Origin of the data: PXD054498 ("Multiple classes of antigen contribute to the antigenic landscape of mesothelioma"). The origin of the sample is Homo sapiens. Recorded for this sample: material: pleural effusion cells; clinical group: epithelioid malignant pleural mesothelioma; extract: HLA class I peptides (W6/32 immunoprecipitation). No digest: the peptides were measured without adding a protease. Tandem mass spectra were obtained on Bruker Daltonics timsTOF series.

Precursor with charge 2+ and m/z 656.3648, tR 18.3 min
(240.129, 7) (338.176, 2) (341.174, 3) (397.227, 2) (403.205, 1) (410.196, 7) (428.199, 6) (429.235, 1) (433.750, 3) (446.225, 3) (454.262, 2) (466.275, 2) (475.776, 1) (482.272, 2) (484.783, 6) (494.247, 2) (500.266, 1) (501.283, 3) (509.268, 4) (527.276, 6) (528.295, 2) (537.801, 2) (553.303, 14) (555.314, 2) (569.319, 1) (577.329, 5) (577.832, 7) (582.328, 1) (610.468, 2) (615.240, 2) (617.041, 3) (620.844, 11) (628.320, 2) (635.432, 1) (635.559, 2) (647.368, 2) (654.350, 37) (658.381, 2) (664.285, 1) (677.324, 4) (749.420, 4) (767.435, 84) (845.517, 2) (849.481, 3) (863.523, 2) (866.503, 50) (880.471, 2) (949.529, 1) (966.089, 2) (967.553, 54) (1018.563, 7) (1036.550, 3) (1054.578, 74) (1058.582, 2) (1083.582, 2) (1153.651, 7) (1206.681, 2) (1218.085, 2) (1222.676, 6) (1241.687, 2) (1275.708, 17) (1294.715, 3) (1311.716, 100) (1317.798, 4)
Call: ASVSTVLTSKYR (prob. 99%)
Molecular formula: C57H98N16O19
Theoretical neutral mass: 1310.7194 Da
Precursor mass error: -3.3 ppm
Share of listed intensity explained: 80%
Bond coverage: 11 of 11
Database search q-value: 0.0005
From protein: Hemoglobin subunit alpha (HBA1, P69905)
Neutral mass: 1310.715 Da
Order not shown by the fragments: none
Labelled peaks:
1311.716  precursor
767.435  y6
1054.578  y9
967.553  y8
866.503  y7
654.350  y5
553.303  y4
620.844  y11^2+
1153.651  y10
240.129  b3-H2O
527.276  b6-H2O
1222.676  y11-H2O
577.329  y10^2+
749.420  y6-H2O
446.225  b5
1036.550  y9-H2O
433.750  y7^2+
849.481  y7-NH3
466.275  y3
647.368  precursor-H2O^2+
338.176  y2
658.381  b7
949.529  y8-H2O
569.319  b11^2+
475.776  y8-NH3^2+